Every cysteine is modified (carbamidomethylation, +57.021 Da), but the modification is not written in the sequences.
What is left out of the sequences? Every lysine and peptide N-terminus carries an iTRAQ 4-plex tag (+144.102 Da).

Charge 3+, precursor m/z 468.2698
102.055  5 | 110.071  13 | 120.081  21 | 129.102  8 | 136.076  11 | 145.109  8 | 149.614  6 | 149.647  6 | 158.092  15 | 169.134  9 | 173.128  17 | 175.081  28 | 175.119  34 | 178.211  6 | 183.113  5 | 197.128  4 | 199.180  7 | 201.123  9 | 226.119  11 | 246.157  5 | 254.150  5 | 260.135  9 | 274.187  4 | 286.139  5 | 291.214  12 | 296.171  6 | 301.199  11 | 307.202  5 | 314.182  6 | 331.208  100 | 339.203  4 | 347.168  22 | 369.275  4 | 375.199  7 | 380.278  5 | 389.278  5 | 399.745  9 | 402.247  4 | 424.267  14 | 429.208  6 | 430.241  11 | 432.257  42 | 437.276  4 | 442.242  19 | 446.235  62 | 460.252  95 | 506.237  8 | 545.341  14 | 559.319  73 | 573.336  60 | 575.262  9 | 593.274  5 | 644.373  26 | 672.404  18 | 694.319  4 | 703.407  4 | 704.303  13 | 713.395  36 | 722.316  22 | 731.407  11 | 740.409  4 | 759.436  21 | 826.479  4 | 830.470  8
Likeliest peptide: DSLLASLLDGVR
How sure: 0.99
Other candidates: none found
Modified residues: only the fixed ones; Chemical formula: C58[13C]3H107N16[15N]O20; Theoretical neutral mass: 1401.7949 Da; Share of listed intensity explained: 70%; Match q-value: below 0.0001; Protein match: DnaJ heat shock protein family (Hsp40) member C13 (Dnajc13, D4AFX7); Taxon: Mus musculus; Precursor neutral mass: 1401.788 Da; Order not shown by the fragments: none
Labelled peaks:
175.12,y1
274.19,y2
331.21,y3
446.24,y4
559.32,y5
672.40,y6
759.44,y7
830.47,y8
260.14,b1
347.17,b2
460.25,b3
573.34,b4
644.37,b5
731.41,b6
158.09,y1-NH3
314.18,y3-NH3
429.21,y4-NH3
442.24,b3-H2O
713.40,b6-H2O
826.48,b7-H2O
432.26,a3
545.34,a4
703.41,a6
173.13,int SL-CO
183.11,int SL-H2O
201.12,int SL
286.14,int LDG
145.11,tag ion

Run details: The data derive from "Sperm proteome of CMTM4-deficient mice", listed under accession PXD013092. Organism of origin: Mus musculus. Recorded for this sample: material: sperm; itraq mix: Cmtm4 knockout and wild type. The protease here was trypsin. The spectra were recorded on Q Exactive.